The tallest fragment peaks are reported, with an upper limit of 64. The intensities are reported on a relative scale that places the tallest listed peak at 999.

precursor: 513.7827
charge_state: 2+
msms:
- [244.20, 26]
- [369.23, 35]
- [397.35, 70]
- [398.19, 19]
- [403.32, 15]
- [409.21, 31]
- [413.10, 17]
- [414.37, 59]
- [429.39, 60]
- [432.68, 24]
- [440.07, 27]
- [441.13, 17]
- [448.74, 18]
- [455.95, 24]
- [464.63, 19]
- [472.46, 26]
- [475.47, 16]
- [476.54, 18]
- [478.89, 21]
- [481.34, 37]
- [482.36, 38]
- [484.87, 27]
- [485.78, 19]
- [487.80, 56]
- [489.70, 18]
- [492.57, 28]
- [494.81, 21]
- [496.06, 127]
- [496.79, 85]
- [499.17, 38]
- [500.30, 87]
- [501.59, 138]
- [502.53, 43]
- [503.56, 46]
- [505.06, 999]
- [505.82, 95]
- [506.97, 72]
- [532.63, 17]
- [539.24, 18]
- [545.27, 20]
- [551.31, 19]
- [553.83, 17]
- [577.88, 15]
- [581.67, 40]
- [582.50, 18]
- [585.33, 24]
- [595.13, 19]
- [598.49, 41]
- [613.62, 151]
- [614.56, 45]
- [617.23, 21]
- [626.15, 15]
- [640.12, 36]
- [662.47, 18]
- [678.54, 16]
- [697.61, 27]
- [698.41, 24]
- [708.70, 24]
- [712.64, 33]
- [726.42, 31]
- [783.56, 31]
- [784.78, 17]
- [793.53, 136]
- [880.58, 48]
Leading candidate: QDAVIAPANK
Estimated confidence: 0.98
Alternatives: none
Modified residues: none
Elemental formula: C44H75N13O15
Theoretical neutral mass: 1025.5506 Da
Error: +0.3 ppm
Bond coverage: 6 of 9
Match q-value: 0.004
Measured neutral mass: 1025.551 Da
Stretches of unproven order: Q1-D2, P7-N9
Fragment ions: 429.39 = y4 | 500.30 = y5 | 613.62 = y6 | 712.64 = y7 | 783.56 = y8 | 244.20 = b2 | 414.37 = b4 | 598.49 = b6 | 880.58 = b9 | 397.35 = b4-NH3 | 505.06 = p-H2O++ | 398.19 = b4-NH3 isotope | 614.56 = y6 isotope

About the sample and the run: Sample organism: Selaginella moellendorffii. Recorded for this sample: run type: fraction series; material: green tissue; extract: native protein extract, size exclusion chromatography; fraction: SEC fraction 03. Digestion: trypsin. The measurements were made on Orbitrap Fusion Lumos. Fragment masses are of low resolution, good to about 0.5 m/z.